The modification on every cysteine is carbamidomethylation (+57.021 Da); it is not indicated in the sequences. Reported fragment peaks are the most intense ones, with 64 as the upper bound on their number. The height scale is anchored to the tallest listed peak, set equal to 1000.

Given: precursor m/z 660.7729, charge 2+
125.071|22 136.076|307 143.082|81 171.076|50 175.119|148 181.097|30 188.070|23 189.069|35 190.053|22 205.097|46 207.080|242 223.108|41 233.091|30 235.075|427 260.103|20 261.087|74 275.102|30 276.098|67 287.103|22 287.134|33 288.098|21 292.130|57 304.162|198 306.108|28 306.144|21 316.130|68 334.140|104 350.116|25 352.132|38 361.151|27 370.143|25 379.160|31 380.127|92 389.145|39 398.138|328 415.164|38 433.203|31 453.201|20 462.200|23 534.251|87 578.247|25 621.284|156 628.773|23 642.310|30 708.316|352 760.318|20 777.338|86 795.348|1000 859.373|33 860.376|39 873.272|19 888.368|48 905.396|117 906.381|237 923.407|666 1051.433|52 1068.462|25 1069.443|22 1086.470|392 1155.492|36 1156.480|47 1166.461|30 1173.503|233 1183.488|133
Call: M(+15.99)SYQSSSTEER
P(correct): 0.99
Chemical formula: C51H81N15O24S
Matched intensity: 82%
Bonds covered: 10 of 10
Protein match: Semenogelin-2 (SEMG2, Q02383)
Location: 466-476
Species: Homo sapiens
Neutral mass: 1319.531 Da
Matched peaks:
136.076 immonium Y
171.076 b2-64
175.119 y1
207.080 a2
235.075 b2
287.134 y2-17
292.130 YQ internal
304.162 y2
334.140 b3-64
361.151 SYQ-18 internal
370.143 a3
379.160 SYQ internal
380.127 b3-18
398.138 b3
433.203 y3
453.201 y8-18(2+)
462.200 b4-64
534.251 y4
578.247 y10-18(2+)
621.284 y5
628.773 precursor-64(2+)
708.316 y6
777.338 y7-18
795.348 y7
905.396 y8-18
906.381 y8-17
923.407 y8
1068.462 y9-18
1069.443 y9-17
1086.470 y9
1155.492 y10-18
1156.480 y10-17
1173.503 y10

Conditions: Organism: Homo sapiens. Sample details: clinical group: histologically normal; time: adult; material: prostate; extract: SDS-PAGE gel protein fractionation; method: gel fractionation, LTQ Orbitrap Elite; fraction: 02. Cleavage enzyme: trypsin. Acquired with HCD fragmentation.